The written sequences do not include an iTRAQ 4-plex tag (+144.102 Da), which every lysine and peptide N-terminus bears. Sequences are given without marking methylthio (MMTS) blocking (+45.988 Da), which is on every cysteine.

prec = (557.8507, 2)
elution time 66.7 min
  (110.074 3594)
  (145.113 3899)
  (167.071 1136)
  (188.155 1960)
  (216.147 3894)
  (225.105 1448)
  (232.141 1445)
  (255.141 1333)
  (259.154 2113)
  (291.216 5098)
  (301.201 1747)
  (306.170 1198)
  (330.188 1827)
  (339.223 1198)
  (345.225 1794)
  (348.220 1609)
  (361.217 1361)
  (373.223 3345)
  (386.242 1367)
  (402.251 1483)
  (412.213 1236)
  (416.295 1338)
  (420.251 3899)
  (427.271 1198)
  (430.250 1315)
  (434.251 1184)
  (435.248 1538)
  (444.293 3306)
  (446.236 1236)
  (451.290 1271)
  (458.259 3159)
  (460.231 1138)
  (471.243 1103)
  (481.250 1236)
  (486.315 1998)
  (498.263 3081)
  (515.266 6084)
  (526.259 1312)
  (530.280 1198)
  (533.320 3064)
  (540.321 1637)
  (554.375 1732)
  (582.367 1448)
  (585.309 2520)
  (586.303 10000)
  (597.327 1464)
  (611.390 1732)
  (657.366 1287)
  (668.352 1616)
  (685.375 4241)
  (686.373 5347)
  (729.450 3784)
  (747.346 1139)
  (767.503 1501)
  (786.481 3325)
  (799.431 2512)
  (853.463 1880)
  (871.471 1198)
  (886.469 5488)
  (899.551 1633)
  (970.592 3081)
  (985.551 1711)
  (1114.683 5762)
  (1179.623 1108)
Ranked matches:
1. ALGPVLEK | confident
Modified residues: only the fixed ones
Chemical formula: C46[13C]6H91N11[15N]2O13
Monoisotopic mass: 1113.7001 Da
Error: -11.9 ppm
Cleavages seen: 6 of 7
Protein match: Thioredoxin (trxA, A0A2W1KGI5)
Residues: 42-49
Organism: Acidithiobacillus ferrooxidans
Measured neutral mass: 1113.687 Da
Residues the ladder does not order: P4-V5
Assigned peaks:
216.147	b1
291.216	y1
386.242	b3
402.251	y2-H2O
420.251	y2
554.375	a5
582.367	b5
729.450	y5
786.481	y6
899.551	y7

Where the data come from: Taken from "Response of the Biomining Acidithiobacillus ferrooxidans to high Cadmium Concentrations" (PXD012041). Sample organism: Acidithiobacillus ferrooxidans ATCC 53993. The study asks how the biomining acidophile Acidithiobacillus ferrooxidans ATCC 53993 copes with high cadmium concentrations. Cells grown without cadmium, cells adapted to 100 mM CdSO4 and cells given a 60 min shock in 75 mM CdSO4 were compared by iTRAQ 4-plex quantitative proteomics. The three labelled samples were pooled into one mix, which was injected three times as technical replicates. Experimental condition: strain: ATCC 53993; material: cells; itraq mix: control (114), adapted to 100 mM CdSO4 (115), 60 min shock in 75 mM CdSO4 (116). Proteolytic enzyme: trypsin. The mass spectrometer used for acquisition was TripleTOF 5600.